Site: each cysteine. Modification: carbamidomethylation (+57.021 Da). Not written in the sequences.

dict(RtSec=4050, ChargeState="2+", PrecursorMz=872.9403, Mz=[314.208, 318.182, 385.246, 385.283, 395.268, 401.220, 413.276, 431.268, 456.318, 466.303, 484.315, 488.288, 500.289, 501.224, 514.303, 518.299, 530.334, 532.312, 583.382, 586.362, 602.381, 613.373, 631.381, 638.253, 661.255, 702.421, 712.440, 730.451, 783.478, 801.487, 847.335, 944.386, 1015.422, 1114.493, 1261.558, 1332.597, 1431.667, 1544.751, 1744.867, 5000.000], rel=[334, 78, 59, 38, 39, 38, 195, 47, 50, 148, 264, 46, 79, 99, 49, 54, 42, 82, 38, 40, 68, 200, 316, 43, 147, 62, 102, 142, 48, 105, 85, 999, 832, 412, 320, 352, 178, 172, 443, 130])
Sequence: TVLVAFVAPWCGHCK [99%]
Formula: C80H121N21O19S2 | Calculated monoisotopic mass: 1743.8589 Da | Precursor mass error: +4.1 ppm | Bond coverage: 10 of 14 | Order not fixed by the main ion series: T1-V2, G12-K15
Ion assignments:
501.22 → y4
661.26 → y5
847.34 → y6
944.39 → y7
1015.42 → y8
1114.49 → y9
1261.56 → y10
1332.60 → y11
1431.67 → y12
1544.75 → y13
314.21 → b3
413.28 → b4
484.32 → b5
631.38 → b6
730.45 → b7
801.49 → b8
395.27 → b4-H2O
466.30 → b5-H2O
613.37 → b6-H2O
712.44 → b7-H2O
783.48 → b8-H2O
385.28 → a4
456.32 → a5
1744.87 → prec
318.18 → int. VAF
431.27 → int. LVAF
638.25 → int. PWCGH

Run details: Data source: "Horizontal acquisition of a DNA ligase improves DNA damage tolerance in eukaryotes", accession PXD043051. The sample was obtained from Adineta vaga. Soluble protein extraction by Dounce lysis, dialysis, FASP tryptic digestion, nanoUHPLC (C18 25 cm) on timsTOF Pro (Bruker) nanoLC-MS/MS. The sample: material: whole animal soluble protein extract. The proteins were cleaved with trypsin. The instrument was timsTOF Pro.